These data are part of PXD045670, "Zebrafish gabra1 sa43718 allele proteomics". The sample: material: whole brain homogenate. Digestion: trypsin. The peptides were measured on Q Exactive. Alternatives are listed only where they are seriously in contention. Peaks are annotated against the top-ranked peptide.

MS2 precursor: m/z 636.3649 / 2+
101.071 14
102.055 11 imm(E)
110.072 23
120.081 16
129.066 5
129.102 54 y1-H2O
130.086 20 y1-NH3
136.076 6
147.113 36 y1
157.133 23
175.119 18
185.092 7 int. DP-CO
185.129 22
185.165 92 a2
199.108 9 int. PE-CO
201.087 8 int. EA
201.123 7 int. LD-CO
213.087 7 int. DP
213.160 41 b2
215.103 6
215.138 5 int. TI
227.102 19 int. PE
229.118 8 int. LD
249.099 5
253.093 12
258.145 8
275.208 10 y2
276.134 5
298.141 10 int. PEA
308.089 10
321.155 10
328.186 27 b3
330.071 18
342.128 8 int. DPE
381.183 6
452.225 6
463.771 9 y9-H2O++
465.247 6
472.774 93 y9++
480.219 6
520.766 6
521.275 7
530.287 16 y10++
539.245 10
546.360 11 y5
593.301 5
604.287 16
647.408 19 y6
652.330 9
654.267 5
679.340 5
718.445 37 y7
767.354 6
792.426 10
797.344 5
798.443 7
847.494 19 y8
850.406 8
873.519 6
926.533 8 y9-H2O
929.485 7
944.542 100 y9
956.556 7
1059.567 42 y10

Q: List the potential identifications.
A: VLDPEATGTIKK (0.99)